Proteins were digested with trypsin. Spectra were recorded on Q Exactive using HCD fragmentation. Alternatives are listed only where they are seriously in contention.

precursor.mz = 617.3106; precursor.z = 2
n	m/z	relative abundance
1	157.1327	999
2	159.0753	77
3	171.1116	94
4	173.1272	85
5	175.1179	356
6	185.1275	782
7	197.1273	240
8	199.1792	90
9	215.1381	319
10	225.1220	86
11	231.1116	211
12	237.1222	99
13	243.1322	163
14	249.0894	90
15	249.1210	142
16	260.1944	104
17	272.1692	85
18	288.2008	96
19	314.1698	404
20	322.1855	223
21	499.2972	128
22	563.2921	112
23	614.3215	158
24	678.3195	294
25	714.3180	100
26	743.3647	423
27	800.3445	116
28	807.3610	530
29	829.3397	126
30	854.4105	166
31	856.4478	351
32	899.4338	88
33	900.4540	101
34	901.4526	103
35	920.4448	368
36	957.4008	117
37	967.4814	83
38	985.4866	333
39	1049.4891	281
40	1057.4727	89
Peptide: ALEIEDM(ox)QLR
Confidence: 0.99
Mods: oxidation on M7
Elemental formula: C51H88N14O19S
Calculated mass: 1232.6071 Da
Matched intensity: 71%
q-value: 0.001
Observed mass: 1232.607 Da
Residues the ladder does not order: A1-L2, M7-Q8
Labelled peaks:
m/z 157.1327: a2
m/z 175.1179: y1
m/z 185.1275: b2
m/z 215.1381: int LE-CO
m/z 225.1220: int LE-H2O
m/z 243.1322: int LE
m/z 288.2008: y2
m/z 314.1698: b3
m/z 499.2972: y4-CH4SO
m/z 563.2921: y4
m/z 614.3215: y5-CH4SO
m/z 678.3195: y5
m/z 743.3647: y6-CH4SO
m/z 800.3445: b7-H2O
m/z 807.3610: y6
m/z 856.4478: y7-CH4SO
m/z 920.4448: y7
m/z 985.4866: y8-CH4SO
m/z 1049.4891: y8